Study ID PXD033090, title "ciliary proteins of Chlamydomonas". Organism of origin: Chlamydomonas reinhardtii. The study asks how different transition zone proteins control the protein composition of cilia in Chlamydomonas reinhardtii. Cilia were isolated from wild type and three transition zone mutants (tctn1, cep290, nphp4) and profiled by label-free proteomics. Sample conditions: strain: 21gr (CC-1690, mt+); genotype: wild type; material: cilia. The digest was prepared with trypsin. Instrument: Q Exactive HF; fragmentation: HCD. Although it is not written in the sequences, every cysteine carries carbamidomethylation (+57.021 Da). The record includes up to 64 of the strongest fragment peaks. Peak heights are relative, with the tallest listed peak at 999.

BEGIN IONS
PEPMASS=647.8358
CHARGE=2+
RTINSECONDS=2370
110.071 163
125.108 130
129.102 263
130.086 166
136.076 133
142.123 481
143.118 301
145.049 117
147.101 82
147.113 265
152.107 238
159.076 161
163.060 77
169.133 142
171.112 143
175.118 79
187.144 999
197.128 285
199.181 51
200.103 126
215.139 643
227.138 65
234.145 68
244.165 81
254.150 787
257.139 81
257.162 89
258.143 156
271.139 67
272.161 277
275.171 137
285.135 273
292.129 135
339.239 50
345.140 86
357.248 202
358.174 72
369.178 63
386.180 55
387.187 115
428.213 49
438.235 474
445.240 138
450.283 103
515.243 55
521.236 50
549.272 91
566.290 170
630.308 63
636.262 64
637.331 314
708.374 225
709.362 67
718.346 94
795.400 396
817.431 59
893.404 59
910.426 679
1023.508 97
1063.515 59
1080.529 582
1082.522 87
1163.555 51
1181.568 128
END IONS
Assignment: LTGLDSAAQYQK
ID confidence: firm, 99%
Chemical formula: C56H91N15O20
Calculated mass: 1293.6565 Da
Protein: Ion transport domain-containing protein (CHLRE_09g397142v5, A0A2K3DEN8)
Taxon: Chlamydomonas reinhardtii
Neutral mass: 1293.657 Da
Residues whose order the peaks leave open: L1-T2
Fragment annotation:
187.144 → a2
254.150 → b3-H2O
910.426 → y8
215.139 → b2
1080.529 → y10
438.235 → y3
795.400 → y7
637.331 → y5
143.118 → internal GL-CO
197.128 → b2-H2O
272.161 → b3
147.113 → y1
129.102 → y1-H2O
708.374 → y6
566.290 → y4
130.086 → y1-NH3
159.076 → internal TG
258.143 → y2-NH3
171.112 → internal GL
275.171 → y2
292.129 → internal QY
136.076 → imm. Y
200.103 → internal AQ
387.187 → internal TGLD
1023.508 → y9
549.272 → y4-NH3
257.162 → y2-H2O
345.140 → internal DSAA
244.165 → a3
358.174 → internal SAAQ
271.139 → internal AAQ
893.404 → y8-NH3
1063.515 → y10-NH3